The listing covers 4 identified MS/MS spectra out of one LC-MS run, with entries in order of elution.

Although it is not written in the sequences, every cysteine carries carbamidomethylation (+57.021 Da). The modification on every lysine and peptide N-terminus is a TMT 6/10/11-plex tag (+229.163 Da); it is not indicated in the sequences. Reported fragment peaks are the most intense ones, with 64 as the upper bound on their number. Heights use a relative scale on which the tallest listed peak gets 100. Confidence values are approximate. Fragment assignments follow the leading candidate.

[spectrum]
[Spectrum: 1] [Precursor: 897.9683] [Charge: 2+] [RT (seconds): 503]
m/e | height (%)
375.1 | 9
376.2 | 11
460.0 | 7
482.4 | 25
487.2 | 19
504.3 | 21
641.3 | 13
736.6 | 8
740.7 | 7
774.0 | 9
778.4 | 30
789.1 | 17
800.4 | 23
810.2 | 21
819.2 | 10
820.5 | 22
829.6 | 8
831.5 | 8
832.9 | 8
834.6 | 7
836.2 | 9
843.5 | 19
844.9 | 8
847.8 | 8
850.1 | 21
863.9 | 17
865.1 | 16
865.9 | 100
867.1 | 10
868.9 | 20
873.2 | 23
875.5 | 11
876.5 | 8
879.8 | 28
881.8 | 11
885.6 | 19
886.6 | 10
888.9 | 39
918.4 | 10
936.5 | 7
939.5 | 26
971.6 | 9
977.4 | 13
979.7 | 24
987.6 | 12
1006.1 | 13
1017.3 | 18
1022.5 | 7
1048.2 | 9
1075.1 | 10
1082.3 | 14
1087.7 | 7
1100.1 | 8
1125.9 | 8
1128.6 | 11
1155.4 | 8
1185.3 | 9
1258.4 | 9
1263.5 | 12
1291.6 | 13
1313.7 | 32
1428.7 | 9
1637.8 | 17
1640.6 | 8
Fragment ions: y1 376.2 | y2 504.3 | y3 641.3 | y4 778.4 | y9 1313.7 | y10 1428.7 | b2 482.4 | b5 789.1 | b6 918.4 | b6^2 460.0 | b7 1017.3 | b9 1291.6 | y2-NH3 487.2 | parent-H2O^2 888.9
Candidate peptides: {"HDSGYEVHHQK": "confident"}
Species: Homo sapiens | Neutral mass: 1793.922 Da | Order not shown by the fragments: S3-Y5

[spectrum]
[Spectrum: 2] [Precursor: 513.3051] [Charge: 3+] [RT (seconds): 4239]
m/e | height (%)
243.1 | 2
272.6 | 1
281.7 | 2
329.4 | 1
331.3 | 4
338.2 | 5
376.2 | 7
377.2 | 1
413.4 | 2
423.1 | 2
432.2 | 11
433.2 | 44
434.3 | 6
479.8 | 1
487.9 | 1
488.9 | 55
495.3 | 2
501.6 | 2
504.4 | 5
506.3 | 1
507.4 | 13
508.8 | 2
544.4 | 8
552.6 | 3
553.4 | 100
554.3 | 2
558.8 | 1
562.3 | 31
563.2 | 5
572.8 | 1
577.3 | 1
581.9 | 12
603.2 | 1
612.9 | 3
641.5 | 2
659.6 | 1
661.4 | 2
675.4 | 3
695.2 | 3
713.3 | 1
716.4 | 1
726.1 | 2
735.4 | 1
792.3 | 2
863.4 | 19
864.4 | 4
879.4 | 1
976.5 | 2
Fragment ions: y1 376.2 | y2 433.2 | y3 562.3 | y4 675.4 | y4^2 338.2 | b5 735.4 | b6 792.3 | b7 863.4 | b7^2 432.2 | b8 976.5 | b8^2 488.9 | b9^2 553.4 | b10^2 581.9 | b9-H2O^2 544.4 | parent-H2O^3 507.4 | y1 iso1 377.2 | y2 iso1 434.3 | y3 iso1 563.2 | b7 iso1 864.4
Candidate peptides: {"IYAGTGALEGK": "confident"}
Species: Homo sapiens | Neutral mass: 1536.893 Da | Order not shown by the fragments: I1-T5

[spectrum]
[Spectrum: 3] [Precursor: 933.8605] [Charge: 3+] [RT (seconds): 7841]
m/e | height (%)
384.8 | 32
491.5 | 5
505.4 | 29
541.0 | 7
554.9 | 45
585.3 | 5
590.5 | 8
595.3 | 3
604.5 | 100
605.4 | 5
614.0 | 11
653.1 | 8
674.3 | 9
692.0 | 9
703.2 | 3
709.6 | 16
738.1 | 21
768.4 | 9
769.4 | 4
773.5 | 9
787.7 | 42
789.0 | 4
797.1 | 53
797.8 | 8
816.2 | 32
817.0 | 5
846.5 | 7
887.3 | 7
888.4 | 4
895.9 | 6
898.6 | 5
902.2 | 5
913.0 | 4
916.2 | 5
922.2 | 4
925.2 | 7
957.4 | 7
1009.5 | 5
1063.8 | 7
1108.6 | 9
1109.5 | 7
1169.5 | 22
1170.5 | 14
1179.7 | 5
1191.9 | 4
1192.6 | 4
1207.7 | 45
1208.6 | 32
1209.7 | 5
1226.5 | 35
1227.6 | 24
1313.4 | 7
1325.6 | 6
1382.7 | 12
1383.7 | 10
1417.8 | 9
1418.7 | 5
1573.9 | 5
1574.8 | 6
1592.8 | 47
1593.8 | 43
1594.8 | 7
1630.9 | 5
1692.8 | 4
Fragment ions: y5 674.3 | y6 773.5 | y7 887.3 | y10 1169.5 | y10^2 585.3 | y11 1226.5 | y11^2 614.0 | y12 1325.6 | y13 1382.7 | y13^2 692.0 | y15 1592.8 | y15^2 797.1 | y16^2 846.5 | y17^2 895.9 | b5 768.4 | b5^2 384.8 | b7 1009.5 | b7^2 505.4 | b8 1108.6 | b8^2 554.9 | b9^2 604.5 | b10^2 653.1 | b11 1417.8 | b11^2 709.6 | b12^2 738.1 | b13 1573.9 | b13^2 787.7 | b14 1630.9 | b14^2 816.2 | b19^2 1063.8 | b21^2 1192.6 | b23^2 1313.4 | y15-H2O 1574.8 | a9 1179.7 | b9 or y23^2 1207.7 | b5 iso1 769.4 | y7 iso1 888.4 | b8 iso1 1109.5 | y10 iso1 1170.5 | y11 iso1 1227.6 | y13 iso1 1383.7 | b11 iso1 1418.7 | y15 iso1 1593.8
Candidate peptides: {"RLPGDIQVVPIGVGPNANVQELER": "confident"}
Species: Homo sapiens | Neutral mass: 2798.560 Da | Order not shown by the fragments: R1-D5, I6-Q7, P15-A17, Q20-E21, L22-E23

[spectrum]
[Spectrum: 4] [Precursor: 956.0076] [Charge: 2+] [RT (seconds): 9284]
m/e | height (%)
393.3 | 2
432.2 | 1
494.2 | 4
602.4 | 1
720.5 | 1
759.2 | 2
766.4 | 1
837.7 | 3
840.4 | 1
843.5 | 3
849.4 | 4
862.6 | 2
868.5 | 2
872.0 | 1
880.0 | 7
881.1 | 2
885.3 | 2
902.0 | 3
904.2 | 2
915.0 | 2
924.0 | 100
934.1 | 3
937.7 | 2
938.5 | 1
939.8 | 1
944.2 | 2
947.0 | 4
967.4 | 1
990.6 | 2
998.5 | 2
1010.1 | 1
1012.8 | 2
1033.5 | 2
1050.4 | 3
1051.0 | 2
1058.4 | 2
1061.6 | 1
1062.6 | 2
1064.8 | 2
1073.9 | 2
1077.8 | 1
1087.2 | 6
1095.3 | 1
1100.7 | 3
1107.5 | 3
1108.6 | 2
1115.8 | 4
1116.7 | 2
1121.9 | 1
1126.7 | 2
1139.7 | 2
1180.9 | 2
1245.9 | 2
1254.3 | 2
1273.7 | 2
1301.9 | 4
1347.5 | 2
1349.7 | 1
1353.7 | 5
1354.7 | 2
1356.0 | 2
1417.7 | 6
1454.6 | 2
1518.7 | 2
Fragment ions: y10 1062.6 | y13 1417.7 | y14 1518.7 | b2 494.2 | b5 849.4 | parent-H2O^2 947.0
Candidate peptides: {"YTPEEIAM(ox)ATVTALR": "fairly confident"}
Species: Homo sapiens | Neutral mass: 1910.001 Da | Order not shown by the fragments: P3-E5, I6-R15

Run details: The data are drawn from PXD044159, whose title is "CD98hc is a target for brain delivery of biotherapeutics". Sample origin: Homo sapiens. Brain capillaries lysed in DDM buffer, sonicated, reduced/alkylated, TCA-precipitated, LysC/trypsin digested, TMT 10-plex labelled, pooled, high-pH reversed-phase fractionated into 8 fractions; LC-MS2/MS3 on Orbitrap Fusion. The digesting enzyme was trypsin. Acquisition details: instrument Orbitrap Fusion, fragmentation CID. Fragment masses are of low resolution, good to about 0.5 m/z.